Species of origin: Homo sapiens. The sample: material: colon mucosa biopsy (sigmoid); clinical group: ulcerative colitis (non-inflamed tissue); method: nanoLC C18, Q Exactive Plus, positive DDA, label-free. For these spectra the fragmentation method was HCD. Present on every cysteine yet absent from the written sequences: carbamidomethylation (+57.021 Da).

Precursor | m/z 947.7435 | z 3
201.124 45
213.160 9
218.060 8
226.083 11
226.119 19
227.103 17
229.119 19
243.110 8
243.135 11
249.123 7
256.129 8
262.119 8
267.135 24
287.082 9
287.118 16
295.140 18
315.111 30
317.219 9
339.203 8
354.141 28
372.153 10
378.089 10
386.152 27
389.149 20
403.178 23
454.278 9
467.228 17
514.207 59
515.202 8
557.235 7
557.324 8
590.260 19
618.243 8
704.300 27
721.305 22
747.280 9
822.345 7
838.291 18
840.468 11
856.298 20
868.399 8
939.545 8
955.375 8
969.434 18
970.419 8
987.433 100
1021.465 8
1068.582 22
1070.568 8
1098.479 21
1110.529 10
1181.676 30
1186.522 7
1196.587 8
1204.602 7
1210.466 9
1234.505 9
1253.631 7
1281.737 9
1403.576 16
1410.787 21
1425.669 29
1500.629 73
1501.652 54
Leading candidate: DLCGCYSVSSVLPGCAQPWNHGETF - 0.90
Modifications: only the fixed ones
Calculated monoisotopic mass: 2840.1993 Da
Error: +3.3 ppm
Ions assigned: 201.12 a2, 213.16 internal-VL, 218.06 internal-CG, 226.12 internal-QP, 229.12 b2, 249.12 y2-18, 267.14 y2, 315.11 internal-PGC, 378.09 internal-CGC, 386.15 internal-PGCA, 389.15 b3, 514.21 internal-PGCAQ, 590.26 y5, 704.30 y6, 721.31 internal-PWNHGE, 838.29 b7-18, 856.30 b7, 955.38 b8, 969.43 y8-18, 970.42 y8-17, 987.43 y8, 1098.48 y9-17, 1186.52 y10, 1403.58 y12, 1500.63 y13
Further peaks fit a co-eluting peptide: ENQLEVLEVSWLHGLK (2+), giving 317.22 y3, 372.15 b3, 454.28 y4, 840.47 y7, 939.55 y8, 1068.58 y9, 1181.68 y10